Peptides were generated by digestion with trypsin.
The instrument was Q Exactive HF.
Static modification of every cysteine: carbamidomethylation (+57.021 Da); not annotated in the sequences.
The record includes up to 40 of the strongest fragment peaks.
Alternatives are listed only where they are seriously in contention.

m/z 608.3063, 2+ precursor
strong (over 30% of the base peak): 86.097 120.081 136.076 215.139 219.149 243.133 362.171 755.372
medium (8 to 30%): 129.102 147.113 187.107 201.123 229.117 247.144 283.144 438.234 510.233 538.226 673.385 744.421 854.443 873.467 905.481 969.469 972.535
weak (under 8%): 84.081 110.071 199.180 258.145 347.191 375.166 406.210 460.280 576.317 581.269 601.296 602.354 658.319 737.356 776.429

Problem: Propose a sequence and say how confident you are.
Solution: FVDVPGYGYAK
Estimated confidence: almost certain
Not ruled out: none

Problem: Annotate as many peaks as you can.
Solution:
m/z 84.081: K-NH3 immonium
m/z 120.081: F immonium
m/z 129.102: y1-H2O
m/z 136.076: Y immonium
m/z 147.113: y1
m/z 201.123: y2-NH3
m/z 219.149: a2
m/z 247.144: b2
m/z 362.171: b3
m/z 375.166: PGYG internal
m/z 438.234: y4
m/z 538.226: PGYGY internal
m/z 601.296: y5
m/z 658.319: y6
m/z 755.372: y7
m/z 854.443: y8
m/z 969.469: y9
Apparently also in the isolation window: LEVEAAAALAEK/2 at m/z 607.83, with b2 243.133, y3 347.191, y6 602.354, y7 673.385, y8 744.421, y9 873.467, y10 972.535